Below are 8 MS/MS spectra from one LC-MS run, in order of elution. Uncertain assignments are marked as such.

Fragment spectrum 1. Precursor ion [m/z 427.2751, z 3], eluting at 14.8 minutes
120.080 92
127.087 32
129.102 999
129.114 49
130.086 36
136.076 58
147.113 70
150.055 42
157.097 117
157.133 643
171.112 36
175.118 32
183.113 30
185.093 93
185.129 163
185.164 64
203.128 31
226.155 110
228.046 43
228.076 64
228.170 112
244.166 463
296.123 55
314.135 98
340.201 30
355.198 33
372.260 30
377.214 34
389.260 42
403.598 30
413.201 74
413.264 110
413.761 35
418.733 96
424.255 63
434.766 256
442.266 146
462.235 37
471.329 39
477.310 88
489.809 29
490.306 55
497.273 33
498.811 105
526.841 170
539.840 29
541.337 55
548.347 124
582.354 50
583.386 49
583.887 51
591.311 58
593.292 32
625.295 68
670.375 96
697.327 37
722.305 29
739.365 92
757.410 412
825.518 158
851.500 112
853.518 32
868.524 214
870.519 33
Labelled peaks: 147.113 -> y1 +K | 244.166 -> y2 +P | 372.260 -> y3 +K | 471.329 -> y4 +V | 868.524 -> y7 +PK[+43.0058]E | 434.766 -> y7(2+) | 498.811 -> y8(2+) +K | 548.347 -> y9(2+) +V | 403.598 -> y10(3+) +L | 185.129 -> b2 +AL | 129.102 -> y1-H2O | 130.086 -> y1-NH3 | 226.155 -> y2-H2O | 851.500 -> y7-NH3 | 489.809 -> y8-H2O(2+) | 539.840 -> y9-NH3(2+) | 157.133 -> a2 | 497.273 -> internal-PK[+43.0058]EV
Rank 1: ALVKPK[+43.0058]EVKPK (fairly confident, 85%); else something else (doubtful, 15%)

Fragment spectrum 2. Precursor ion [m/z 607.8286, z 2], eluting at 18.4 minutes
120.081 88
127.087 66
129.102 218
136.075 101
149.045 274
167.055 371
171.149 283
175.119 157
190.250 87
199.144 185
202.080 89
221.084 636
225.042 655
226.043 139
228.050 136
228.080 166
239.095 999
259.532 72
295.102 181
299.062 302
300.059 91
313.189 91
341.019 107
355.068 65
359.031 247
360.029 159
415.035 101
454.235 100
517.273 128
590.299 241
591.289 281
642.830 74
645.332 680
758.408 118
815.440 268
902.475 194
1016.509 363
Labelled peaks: 175.119 -> y1 +R | 517.273 -> y5 | 645.332 -> y7 +GA | 758.408 -> y8 +L | 815.440 -> y9 +G | 902.475 -> y10 +S | 1016.509 -> y11 +N | 199.144 -> b2 +VV | 313.189 -> b3 +N | 171.149 -> a2
Rank 1: VVNSGLGASPASR (confident, 99%)

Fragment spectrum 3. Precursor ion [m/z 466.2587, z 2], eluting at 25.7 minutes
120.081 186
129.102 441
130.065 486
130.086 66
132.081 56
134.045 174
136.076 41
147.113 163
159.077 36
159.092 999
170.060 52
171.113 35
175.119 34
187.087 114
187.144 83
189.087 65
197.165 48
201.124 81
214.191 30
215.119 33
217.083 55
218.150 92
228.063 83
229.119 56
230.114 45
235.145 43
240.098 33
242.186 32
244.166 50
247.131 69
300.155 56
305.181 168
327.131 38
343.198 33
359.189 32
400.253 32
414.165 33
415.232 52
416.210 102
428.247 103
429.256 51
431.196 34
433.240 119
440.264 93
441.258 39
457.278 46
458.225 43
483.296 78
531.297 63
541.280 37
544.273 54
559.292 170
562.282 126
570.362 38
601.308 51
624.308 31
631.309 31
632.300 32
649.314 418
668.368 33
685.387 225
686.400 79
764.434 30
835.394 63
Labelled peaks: 134.045 -> y1 +D | 247.131 -> y2 +L | 457.278 -> b4 | 570.362 -> b5 +L | 685.387 -> b6 +D | 343.198 -> b6(2+) | 229.119 -> y2-H2O | 668.368 -> b6-NH3
Rank 1: KVTQLDLD (leaning, 65%); else something else (doubtful, 35%)

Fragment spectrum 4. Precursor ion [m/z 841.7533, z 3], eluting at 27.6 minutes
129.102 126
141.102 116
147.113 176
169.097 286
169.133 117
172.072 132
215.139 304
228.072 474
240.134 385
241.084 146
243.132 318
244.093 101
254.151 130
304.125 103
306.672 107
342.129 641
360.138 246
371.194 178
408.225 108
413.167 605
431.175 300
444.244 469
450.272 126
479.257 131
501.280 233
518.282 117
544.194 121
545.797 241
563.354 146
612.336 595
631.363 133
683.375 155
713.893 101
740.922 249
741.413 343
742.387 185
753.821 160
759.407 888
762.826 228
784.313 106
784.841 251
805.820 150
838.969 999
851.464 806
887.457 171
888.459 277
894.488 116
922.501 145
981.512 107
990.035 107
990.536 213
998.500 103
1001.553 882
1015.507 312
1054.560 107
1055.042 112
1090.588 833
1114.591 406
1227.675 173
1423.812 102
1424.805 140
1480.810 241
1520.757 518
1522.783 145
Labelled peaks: 759.407 -> y6 | 887.457 -> y7 +Q | 1015.507 -> y8 +Q | 1114.591 -> y9 +V | 1227.675 -> y10 +I | 1423.812 -> y12 +PV | 1480.810 -> y13 +G | 740.922 -> y13(2+) | 838.969 -> y15(2+) +PV | 990.035 -> y18(2+) +SSQ | 1054.560 -> y19(2+) +E | 172.072 -> b2 +GN | 544.194 -> b5 +DQE | 742.387 -> y6-NH3 | 371.194 -> y6-H2O(2+) | 998.500 -> y8-NH3 | 894.488 -> y16-NH3(2+) | 981.512 -> y18-NH3(2+) | 254.151 -> internal-PVG | 342.129 -> internal-TEE-H2O | 360.138 -> internal-TEE | 450.272 -> internal-PVGPV | 563.354 -> internal-PVGPVI | 888.459 -> y7 M+1 | 990.536 -> y18(2+) M+1 | 1424.805 -> y12 M+1
Rank 1: GNDQESSQPVGPVIVQQPTEEKR with an M+1 precursor (fairly confident, 85%); else something else (doubtful, 15%)

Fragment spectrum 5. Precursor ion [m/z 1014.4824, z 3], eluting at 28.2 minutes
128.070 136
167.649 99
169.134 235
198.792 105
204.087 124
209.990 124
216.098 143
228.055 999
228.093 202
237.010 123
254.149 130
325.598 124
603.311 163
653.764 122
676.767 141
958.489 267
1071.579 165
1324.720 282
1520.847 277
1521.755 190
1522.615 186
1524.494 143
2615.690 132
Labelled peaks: 603.311 -> y5 | 958.489 -> y8 +VQQ | 1071.579 -> y9 +I | 1324.720 -> y12 +GPV | 1520.847 -> y14 +PV | 216.098 -> b2 +SQ | 653.764 -> b12(2+) | 254.149 -> internal-PVG
Rank 1: SQSSERGN[+0.9840]DQESSQPVGPVIVQQPTEEK (tentative, 40%); else SQSSERGNDQ[+0.9840]ESSQPVGPVIVQQPTEEK (doubtful, 10%); else something else (tentative, 50%)

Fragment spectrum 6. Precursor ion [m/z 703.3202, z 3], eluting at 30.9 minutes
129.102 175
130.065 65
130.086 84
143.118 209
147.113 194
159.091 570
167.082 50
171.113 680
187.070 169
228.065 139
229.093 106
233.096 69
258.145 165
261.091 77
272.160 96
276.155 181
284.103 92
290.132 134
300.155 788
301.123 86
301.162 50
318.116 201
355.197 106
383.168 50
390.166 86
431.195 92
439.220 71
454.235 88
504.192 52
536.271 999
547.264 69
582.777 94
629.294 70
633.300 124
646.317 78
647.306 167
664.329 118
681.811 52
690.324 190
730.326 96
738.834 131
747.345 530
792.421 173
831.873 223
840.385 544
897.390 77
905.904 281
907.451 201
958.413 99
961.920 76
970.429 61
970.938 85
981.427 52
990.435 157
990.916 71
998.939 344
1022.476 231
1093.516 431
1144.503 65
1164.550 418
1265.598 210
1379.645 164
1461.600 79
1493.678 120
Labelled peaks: 147.113 -> y1 +K | 276.155 -> y2 +E | 439.220 -> y3 +Y | 536.271 -> y4 +P | 664.329 -> y5 +Q | 792.421 -> y6 +K | 907.451 -> y7 +D | 1022.476 -> y8 +D | 1093.516 -> y9 +A | 547.264 -> y9(2+) | 1164.550 -> y10 +A | 582.777 -> y10(2+) | 1265.598 -> y11 +T | 633.300 -> y11(2+) | 1379.645 -> y12 +N | 690.324 -> y12(2+) | 1493.678 -> y13 +N | 747.345 -> y13(2+) | 840.385 -> y14(2+) +W | 171.113 -> b2 +LG | 981.427 -> b17(2+) | 129.102 -> y1-H2O | 130.086 -> y1-NH3 | 258.145 -> y2-H2O | 646.317 -> y5-H2O | 647.306 -> y5-NH3 | 681.811 -> y12-NH3(2+) | 738.834 -> y13-NH3(2+) | 831.873 -> y14-NH3(2+) | 143.118 -> a2 | 187.070 -> internal-AD | 229.093 -> internal-NN | 390.166 -> internal-PYE | 159.091 -> imm. W
Rank 1: LGE[-18.0106]M[+15.9949]WNNTAADDKQPYEK (fairly confident, 90%)

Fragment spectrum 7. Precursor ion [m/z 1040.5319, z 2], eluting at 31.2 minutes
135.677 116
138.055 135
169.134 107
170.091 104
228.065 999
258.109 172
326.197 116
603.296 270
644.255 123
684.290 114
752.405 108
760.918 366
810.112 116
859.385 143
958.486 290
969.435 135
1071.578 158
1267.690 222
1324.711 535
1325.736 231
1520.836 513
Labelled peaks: 603.296 -> y5 | 958.486 -> y8 +VQQ | 1071.578 -> y9 +I | 1267.690 -> y11 +PV | 1324.711 -> y12 +G | 1520.836 -> y14 +PV | 760.918 -> y14(2+) | 258.109 -> b2 +QE | 752.405 -> y14-NH3(2+)
Rank 1: QESSQPVGPVIVQQPTEEK (fairly confident, 90%)

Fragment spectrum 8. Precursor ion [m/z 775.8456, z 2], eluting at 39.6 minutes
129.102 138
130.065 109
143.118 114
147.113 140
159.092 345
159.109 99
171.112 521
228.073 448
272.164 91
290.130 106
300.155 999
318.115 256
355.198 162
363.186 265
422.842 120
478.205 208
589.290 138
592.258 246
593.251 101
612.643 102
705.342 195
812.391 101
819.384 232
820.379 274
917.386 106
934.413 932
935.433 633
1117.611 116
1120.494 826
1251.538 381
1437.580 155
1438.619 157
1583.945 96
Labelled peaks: 147.113 -> y1 +K | 363.186 -> y3 +SE | 592.258 -> y5 +ND | 705.342 -> y6 +L | 819.384 -> y7 +N | 934.413 -> y8 +N[+0.9840] | 1120.494 -> y9 +W | 1251.538 -> y10 +M | 1437.580 -> y12 +GE | 171.112 -> b2 +LG | 300.155 -> b3 +E | 129.102 -> y1-H2O | 917.386 -> y8-NH3 | 143.118 -> a2 | 272.164 -> a3 | 159.092 -> imm. W
Rank 1: LGEMWN[+0.9840]NLNDSEK (leaning, 65%); else LGEMWNN[+0.9840]LNDSEK (doubtful, 30%)

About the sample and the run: Taxon: Homo sapiens. Perchloric acid (5%) or heat extraction of MDA-MB-231 cells; FASP digestion with trypsin; 200 ng peptides on PepMap Neo C18, 65 min gradient, Vanquish Neo with Orbitrap Exploris 240, Top20 DDA HCD. Conditions of this sample: strain: MDA-MB-231; material: cells; health: breast adenocarcinoma; medium: DMEM with 10% fetal bovine serum; extract: perchloric acid extraction (5%). The digest was prepared with trypsin. Fragmentation by HCD; spectra measured on Orbitrap Exploris 240.